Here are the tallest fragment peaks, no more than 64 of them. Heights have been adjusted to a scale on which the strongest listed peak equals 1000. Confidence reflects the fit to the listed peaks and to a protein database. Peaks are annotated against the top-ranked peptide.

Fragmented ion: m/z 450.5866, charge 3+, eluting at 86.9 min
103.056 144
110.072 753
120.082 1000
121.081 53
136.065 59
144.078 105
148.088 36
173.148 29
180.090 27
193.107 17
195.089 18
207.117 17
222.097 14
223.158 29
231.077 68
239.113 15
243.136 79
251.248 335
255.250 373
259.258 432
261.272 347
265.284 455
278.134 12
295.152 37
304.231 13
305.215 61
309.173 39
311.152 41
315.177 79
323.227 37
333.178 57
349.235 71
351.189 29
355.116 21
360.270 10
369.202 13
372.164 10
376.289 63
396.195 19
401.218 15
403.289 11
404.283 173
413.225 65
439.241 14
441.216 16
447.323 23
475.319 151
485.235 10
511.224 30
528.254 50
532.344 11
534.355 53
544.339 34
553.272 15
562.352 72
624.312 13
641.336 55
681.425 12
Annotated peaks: 413.225 -> y3 +THR; 207.117 -> y3++; 528.254 -> y4 +D; 641.336 -> y5 +L; 404.283 -> b1 +[TMTpro]-V; 475.319 -> b2 +A; 562.352 -> b3 +S; 295.152 -> y2-NH3; 396.195 -> y3-NH3; 511.224 -> y4-NH3; 624.312 -> y5-NH3; 544.339 -> b3-H2O; 376.289 -> a1; 447.323 -> a2; 534.355 -> a3; 239.113 -> TH internal; 110.072 -> imm H; 120.082 -> imm F; 305.215 -> intact tag
Sequences that fit:
- [TMTpro]-VASFLDTHR [99%]
Precursor mass error: -3.3 ppm
Share of listed intensity explained: 46%
Bonds covered: 6 of 8
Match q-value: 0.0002
Protein match: single-stranded DNA cytosine deaminase (Apobec3b, G3I2J2)
Protein positions: 127-135
Neutral mass: 1348.738 Da

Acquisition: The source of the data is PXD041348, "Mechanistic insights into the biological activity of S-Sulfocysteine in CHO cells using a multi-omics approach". Species sampled: Cricetulus griseus. Conditions of this sample: run type: fraction series; strain: CHO-K1 GS; material: cells; extract: tryptic peptides, high pH reversed-phase fraction; fraction: fraction 3. The proteins were cleaved with trypsin. Analysis was carried out on timsTOF Pro.